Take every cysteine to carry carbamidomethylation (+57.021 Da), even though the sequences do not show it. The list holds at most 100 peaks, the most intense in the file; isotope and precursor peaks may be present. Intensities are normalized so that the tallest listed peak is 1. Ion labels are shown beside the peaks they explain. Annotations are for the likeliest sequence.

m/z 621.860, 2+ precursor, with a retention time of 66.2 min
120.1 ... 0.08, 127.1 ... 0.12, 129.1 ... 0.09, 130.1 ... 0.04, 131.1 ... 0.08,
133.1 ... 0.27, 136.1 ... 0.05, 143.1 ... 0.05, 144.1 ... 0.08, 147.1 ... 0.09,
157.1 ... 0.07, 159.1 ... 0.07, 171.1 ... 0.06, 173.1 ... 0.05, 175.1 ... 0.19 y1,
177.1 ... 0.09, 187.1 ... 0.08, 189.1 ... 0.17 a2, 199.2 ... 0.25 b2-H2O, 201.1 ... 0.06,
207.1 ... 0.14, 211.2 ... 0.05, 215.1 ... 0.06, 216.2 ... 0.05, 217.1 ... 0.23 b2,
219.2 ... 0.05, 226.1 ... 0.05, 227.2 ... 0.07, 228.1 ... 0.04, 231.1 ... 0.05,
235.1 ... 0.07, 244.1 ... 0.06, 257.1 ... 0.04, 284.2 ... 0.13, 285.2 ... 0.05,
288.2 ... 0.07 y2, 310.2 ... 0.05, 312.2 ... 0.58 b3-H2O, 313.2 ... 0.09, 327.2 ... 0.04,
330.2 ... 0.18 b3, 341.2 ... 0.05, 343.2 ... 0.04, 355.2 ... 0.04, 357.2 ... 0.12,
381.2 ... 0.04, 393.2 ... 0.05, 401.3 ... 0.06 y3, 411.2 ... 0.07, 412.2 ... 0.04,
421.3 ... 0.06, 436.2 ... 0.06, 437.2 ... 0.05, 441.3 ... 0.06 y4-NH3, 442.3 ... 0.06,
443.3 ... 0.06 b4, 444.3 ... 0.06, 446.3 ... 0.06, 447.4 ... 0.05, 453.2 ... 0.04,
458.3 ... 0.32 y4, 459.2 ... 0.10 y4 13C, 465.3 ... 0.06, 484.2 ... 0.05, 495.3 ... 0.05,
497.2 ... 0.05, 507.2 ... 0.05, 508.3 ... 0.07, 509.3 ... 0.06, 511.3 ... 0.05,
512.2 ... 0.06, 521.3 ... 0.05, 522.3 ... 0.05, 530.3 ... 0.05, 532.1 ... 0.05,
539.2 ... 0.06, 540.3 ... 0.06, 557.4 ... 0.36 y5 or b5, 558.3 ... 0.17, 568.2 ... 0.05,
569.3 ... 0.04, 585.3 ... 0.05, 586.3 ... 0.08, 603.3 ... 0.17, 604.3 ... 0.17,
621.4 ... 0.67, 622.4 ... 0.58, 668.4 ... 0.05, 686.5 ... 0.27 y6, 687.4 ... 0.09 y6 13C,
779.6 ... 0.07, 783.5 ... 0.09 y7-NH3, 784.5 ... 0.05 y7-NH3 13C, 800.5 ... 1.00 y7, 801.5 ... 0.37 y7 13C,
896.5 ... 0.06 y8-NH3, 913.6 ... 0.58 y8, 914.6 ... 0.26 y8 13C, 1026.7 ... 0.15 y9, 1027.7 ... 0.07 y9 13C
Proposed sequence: DTLLNEVGLLR (0.99)
Modifications: none; Formula: C54H95N15O18; Monoisotopic mass: 1241.6980 Da; Cleavages seen: 8 of 10; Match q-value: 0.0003; Source protein: Paraflagellar rod component Par4, putative (Tb05.45E22.830, Q57Z01); Protein positions: 102-112; Species: Trypanosoma brucei; Precursor neutral mass: 1241.705 Da; Stretches of unproven order: D1-T2, E6-V7

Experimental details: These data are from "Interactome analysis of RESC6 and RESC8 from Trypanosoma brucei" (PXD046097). The sample was prepared from Trypanosoma brucei. Conditions of this sample: strain: procyclic form 29-13; material: mitochondrial extract; extract: streptavidin pulldown of biotinylated proteins; genotype: RESC6-TurboID, RESC14 RNAi. Protease used: trypsin. Instrument: Orbitrap Fusion Lumos (fragmentation by HCD). Low-resolution MS/MS; allow 0.5 m/z on fragment masses.